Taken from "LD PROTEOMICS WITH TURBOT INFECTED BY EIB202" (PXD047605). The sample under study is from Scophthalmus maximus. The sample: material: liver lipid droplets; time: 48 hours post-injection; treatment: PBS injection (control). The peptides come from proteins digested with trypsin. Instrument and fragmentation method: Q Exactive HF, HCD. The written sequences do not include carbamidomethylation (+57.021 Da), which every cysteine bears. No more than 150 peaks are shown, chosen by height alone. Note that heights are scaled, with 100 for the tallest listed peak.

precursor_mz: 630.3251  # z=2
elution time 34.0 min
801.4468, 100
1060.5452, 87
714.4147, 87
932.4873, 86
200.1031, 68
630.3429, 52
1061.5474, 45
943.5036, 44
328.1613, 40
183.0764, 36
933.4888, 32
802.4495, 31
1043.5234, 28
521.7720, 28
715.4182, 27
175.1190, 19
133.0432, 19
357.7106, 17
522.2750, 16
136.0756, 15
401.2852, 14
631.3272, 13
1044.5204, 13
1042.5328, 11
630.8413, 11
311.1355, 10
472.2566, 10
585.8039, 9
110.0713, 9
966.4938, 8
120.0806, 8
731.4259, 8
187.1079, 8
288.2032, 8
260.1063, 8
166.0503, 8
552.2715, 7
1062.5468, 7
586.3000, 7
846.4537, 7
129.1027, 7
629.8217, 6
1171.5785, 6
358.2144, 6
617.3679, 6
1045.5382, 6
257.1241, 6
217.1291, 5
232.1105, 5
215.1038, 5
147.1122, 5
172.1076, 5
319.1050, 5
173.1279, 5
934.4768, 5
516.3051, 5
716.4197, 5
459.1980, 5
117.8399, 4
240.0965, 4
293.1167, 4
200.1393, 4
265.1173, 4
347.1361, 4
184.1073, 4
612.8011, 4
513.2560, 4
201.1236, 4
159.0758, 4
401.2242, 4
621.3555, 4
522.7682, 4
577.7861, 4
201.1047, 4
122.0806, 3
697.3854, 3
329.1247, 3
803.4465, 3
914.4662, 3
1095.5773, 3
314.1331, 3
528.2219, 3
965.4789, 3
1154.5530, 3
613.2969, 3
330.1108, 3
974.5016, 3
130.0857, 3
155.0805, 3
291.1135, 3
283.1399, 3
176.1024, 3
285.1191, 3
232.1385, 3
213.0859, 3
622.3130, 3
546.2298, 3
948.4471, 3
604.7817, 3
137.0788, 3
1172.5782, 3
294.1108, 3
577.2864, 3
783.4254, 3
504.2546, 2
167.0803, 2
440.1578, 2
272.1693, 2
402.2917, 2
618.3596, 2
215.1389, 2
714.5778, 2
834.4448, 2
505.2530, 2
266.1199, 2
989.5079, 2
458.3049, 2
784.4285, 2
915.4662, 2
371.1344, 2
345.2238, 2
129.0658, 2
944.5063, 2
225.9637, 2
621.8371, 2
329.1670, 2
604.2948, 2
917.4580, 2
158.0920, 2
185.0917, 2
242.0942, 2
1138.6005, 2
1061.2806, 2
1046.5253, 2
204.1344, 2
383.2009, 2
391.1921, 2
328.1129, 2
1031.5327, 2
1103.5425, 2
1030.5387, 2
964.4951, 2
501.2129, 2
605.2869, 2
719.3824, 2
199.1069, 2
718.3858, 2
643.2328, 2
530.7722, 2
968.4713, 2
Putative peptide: AQQMSPTDILR
Confidence: very strong
PTMs: none
Monoisotopic mass: 1258.6340 Da
Bonds covered: 7 of 10
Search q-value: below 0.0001
Interpreted peaks: 158.0920 is y1-NH3; 167.0803 is int(SP-H2O); 172.1076 is a2; 175.1190 is y1; 183.0764 is b2-NH3; 185.0917 is int(SP); 199.1069 is int(PT); 200.1031 is b2; 201.1047 is b2+i; 232.1105 is int(QM-CO); 257.1241 is int(QQ); 260.1063 is int(QM); 288.2032 is y2; 311.1355 is b3-NH3; 314.1331 is int(PTD); 328.1613 is b3; 329.1670 is b3+i; 347.1361 is int(QMS); 357.7106 is y6²⁺; 358.2144 is y6²⁺+i; 401.2242 is y7²⁺; 401.2852 is y3; 402.2917 is y3+i; 459.1980 is b4; 521.7720 is y9-H2O²⁺; 522.2750 is y9-H2O²⁺+i; 528.2219 is b5-H2O; 530.7722 is y9²⁺; 546.2298 is b5; 585.8039 is y10-H2O²⁺; 586.3000 is y10-H2O²⁺+i; 697.3854 is y6-NH3; 714.4147 is y6; 715.4182 is y6+i; 716.4197 is y6+2i; 801.4468 is y7; 802.4495 is y7+i; 803.4465 is y7+2i; 932.4873 is y8; 933.4888 is y8+i; 1042.5328 is y9-H2O; 1043.5234 is y9-NH3; 1044.5204 is y9-NH3+i; 1060.5452 is y9; 1061.5474 is y9+i; 1062.5468 is y9+2i; 1171.5785 is y10-NH3; 1172.5782 is y10-NH3+i
Likely interfering peptide: TGCPDCLLLGR (2+, m/z 631.31): 159.0758 is b2; 232.1385 is y2; 319.1050 is b3; 345.2238 is y3; 458.3049 is y4; 731.4259 is y6; 846.4537 is y7; 943.5036 is y8